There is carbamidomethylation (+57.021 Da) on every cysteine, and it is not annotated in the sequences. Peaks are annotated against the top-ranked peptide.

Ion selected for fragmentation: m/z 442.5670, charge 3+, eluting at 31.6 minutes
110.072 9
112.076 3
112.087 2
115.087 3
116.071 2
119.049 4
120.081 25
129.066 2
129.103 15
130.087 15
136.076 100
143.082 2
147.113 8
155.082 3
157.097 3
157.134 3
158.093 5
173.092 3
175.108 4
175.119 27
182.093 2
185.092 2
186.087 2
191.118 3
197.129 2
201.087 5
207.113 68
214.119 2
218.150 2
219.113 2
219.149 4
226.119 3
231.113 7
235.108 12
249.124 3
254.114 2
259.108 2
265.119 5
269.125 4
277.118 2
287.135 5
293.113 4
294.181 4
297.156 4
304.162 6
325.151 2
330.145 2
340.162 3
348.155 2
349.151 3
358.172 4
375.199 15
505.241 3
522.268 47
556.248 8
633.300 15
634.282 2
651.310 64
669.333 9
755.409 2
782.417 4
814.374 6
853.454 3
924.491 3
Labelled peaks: 110.072 H immonium; 112.087 R-NH3 immonium; 158.093 y1-NH3+; 175.108 a2+; 175.119 y1+; 185.092 b2-H2O+; 214.119 internal-AAA; 287.135 y2-NH3+; 304.162 y2+; 556.248 y4+; 669.333 y5+; 782.417 y6+; 853.454 y7+; 924.491 y8+
Best hit: TTQAAAIIDHER
Assignment confidence: 0.99
Mods: none
Chemical formula: C55H92N18O20
Error: +4.3 ppm
Matched intensity: 15%
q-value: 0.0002
Species: Mus musculus
Order taken from the database: T1-A4, D9-H10
Further peaks fit a co-eluting peptide: AYEFAER (2+, m/z 443.21): 235.108 b2+; 375.199 y3+; 522.268 y4+; 651.310 y5+; 814.374 y6+

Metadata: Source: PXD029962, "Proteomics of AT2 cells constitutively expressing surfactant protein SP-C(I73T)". Organism(s): Mus musculus. Experimental condition: strain: C57BL/6J; material: isolated lung alveolar type 2 cells; genotype: Sftpc I73T knock-in (I73T/CreERT). Peptides were produced with trypsin as the protease. Which instrument and fragmentation? Q Exactive HF and HCD.